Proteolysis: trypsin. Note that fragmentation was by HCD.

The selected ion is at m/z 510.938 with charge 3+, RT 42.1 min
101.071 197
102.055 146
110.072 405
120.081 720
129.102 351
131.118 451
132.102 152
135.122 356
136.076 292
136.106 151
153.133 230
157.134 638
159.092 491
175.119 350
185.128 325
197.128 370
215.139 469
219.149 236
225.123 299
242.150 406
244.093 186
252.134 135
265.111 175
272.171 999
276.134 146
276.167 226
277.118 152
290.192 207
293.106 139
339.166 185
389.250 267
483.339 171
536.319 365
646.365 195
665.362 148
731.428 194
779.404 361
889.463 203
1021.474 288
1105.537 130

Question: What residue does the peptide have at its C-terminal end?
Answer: Lysine, K.

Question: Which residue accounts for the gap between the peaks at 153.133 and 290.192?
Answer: Between the peaks lies a gap of 137.059, matching histidine (H), for which the residue mass is 137.059.

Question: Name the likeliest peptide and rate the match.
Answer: LQALDTGWNELHK[+6.0201] (99%)

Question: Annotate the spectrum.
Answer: imm W (159.092), b2 (242.150), imm H (110.072), y1-H2O (135.122), b2-NH3 (225.123), y1 (153.133), y2 (290.192), y7 (889.463), imm Q (101.071), y5 (646.365), y1-NH3 (136.106), imm E (102.055), y9 (1105.537)

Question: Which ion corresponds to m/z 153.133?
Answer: The peak at m/z 153.133 belongs to y1, i.e. the last residue (K), charge 1+.

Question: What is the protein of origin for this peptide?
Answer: Spectrin beta chain, non-erythrocytic 1 (Sptbn1, Q62261), residues 1144 to 1156.

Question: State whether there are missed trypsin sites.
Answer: No site was missed.

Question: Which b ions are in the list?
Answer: b2.